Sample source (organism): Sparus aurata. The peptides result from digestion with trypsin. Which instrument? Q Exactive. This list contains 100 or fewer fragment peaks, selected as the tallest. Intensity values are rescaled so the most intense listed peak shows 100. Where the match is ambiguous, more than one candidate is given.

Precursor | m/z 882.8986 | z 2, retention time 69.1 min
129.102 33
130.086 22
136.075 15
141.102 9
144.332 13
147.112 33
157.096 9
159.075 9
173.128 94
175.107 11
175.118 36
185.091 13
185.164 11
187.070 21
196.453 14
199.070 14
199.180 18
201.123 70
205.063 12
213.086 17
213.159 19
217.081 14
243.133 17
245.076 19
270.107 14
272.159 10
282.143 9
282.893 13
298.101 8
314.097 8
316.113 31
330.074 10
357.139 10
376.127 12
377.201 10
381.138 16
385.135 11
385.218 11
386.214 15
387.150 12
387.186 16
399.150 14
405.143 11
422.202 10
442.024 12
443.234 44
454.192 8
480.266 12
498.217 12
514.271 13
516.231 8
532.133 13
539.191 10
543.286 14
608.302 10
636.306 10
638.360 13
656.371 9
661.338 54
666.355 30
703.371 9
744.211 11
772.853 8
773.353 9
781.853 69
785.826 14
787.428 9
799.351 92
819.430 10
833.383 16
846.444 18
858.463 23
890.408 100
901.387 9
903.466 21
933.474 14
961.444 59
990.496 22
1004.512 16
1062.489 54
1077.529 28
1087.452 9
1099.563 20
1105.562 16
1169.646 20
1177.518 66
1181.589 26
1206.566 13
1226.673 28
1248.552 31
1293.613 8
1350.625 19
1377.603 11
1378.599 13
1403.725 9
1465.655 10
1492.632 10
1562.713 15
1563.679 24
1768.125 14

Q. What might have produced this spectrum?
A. TTPDGSESSGPLTSSWR
Estimated probability: 0.90

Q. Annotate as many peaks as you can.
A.
175.12  y(1) +R
636.31  y(5)
846.44  y(7) +PL
903.47  y(8) +G
990.50  y(9) +S
1077.53  y(10) +S
1206.57  y(11) +E
1293.61  y(12) +S
1350.63  y(13) +G
1465.66  y(14) +D
1562.71  y(15) +P
781.85  y(15)++
443.23  y(8)-H2O++
772.85  y(15)-H2O++
185.09  b(2)-H2O
282.14  b(3)-H2O
454.19  b(5)-H2O
175.11  a(2)
272.16  a(3)
773.35  y(15)-H2O++ M+1
Probably mixed in: SIADEADTAGGDFAGPNR, charge 2, m/z 882.40; its peaks: b(2) 201.12, y(3) 386.21, b(4) 387.19, y(5) 514.27, b(5) 516.23, y(6) 661.34, y(8) 833.38, y(9) 890.41, y(10) 961.44, y(11) 1062.49, y(12) 1177.52, y(13) 1248.55, y(14) 1377.60, y(15) 1492.63